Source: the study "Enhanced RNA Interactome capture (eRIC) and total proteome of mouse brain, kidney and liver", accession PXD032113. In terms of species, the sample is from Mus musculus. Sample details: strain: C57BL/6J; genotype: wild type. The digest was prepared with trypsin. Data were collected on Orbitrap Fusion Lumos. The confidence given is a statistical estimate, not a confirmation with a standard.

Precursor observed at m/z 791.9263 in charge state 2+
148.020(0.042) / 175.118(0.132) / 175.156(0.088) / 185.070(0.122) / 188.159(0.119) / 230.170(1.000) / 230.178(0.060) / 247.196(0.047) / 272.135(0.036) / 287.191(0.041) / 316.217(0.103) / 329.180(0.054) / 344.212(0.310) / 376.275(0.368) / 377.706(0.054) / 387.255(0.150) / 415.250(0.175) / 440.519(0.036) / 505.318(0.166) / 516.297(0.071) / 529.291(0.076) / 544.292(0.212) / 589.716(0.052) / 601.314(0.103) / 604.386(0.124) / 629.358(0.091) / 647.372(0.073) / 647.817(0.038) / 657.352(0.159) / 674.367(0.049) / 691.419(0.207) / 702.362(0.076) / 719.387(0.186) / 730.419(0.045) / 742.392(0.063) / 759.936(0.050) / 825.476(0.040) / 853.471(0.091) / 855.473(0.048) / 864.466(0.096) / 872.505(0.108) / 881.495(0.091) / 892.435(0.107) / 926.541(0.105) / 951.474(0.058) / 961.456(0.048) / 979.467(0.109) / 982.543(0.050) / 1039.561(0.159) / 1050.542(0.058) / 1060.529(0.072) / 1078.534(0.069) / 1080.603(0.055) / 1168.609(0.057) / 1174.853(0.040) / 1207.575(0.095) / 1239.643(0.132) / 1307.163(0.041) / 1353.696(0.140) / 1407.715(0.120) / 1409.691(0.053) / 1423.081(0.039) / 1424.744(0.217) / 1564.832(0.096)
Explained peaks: intact tag 230.170 | a1+ 316.217 | b1+ 344.212 | y1+ 376.275 | a2+ 387.255 | b2+ 415.250 | y2+ 505.318 | a3+ 516.297 | b3+ 544.292 | b4+ 601.314 | y3+ 604.386 | a5+ 674.367 | y4+ 691.419 | b5+ 702.362 | y5-NH3+ 864.466 | y5+ 881.495 | b6+ 892.435 | a7+ 951.474 | b7-H2O+ 961.456 | b7+ 979.467 | y6+ 982.543 | y7+ 1039.561 | a8+ 1050.542 | b8-H2O+ 1060.529 | b8+ 1078.534 | y8+ 1168.609 | b9+ 1207.575 | y9+ 1239.643
First choice: (+229.16)-NAEGTW(+3.99)SVEK(+229.16)
Match probability: 90%
Elemental formula: C63[13C]8H113N15[15N]2O23
Calculated mass: 1581.8404 Da
Error: -1.5 ppm
Intensity explained: 60%
Cleavages seen: 9 of 9
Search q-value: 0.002
From protein: Methanethiol oxidase (Selenbp1, P17563)
Position in protein: 280-289
Order not shown by the fragments: none